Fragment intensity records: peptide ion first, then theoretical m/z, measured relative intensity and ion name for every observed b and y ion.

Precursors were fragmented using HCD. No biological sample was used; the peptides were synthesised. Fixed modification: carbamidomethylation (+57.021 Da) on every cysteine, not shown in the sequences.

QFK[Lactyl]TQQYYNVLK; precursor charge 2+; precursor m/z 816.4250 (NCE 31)
147.113	604	y1
260.197	322	y2
276.134	163	b2
359.265	172	y3
417.211	24	b6^2+
473.308	149	y4
476.250	481	b3
577.298	83	b4
580.275	255	b8^2+
636.372	274	y5
637.296	5	b9^2+
705.357	110	b5
799.435	999	y6
833.415	77	b6
927.493	225	y7
996.479	79	b7
1055.552	194	y8
1156.600	437	y9
1159.542	37	b8
1356.716	79	y10
1503.784	12	y11

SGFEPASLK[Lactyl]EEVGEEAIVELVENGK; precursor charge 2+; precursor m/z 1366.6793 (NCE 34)
145.061	25	b2
147.113	87	y1
204.134	326	y2
292.129	508	b3
318.177	701	y3
421.172	388	b4
447.220	999	y4
518.225	84	b5
546.288	903	y5
589.262	245	b6
659.372	686	y6
676.294	235	b7
702.338	39	b13^2+
788.415	878	y7
887.483	775	y8
972.494	78	y17^2+
989.494	214	b9
1000.567	272	y9
1071.604	223	y10
1118.536	108	b10
1200.647	165	y11
1247.579	94	b11
1329.690	134	y12
1346.647	56	b12
1386.711	691	y13
1485.780	202	y14
1614.822	132	y15
1743.865	127	y16
1943.981	70	y17
1944.944	219	b18

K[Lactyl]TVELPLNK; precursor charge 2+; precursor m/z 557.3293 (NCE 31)
147.113	415	y1
236.150	4	y4^2+
261.156	304	y2
302.171	348	b2
322.187	55	b5^2+
357.213	161	y6^2+
374.240	40	y3
401.239	103	b3
427.255	35	b7^2+
471.293	999	y4
530.282	179	b4
584.377	217	y5
643.366	114	b5
713.419	310	y6
740.419	81	b6
812.488	378	y7
913.535	250	y8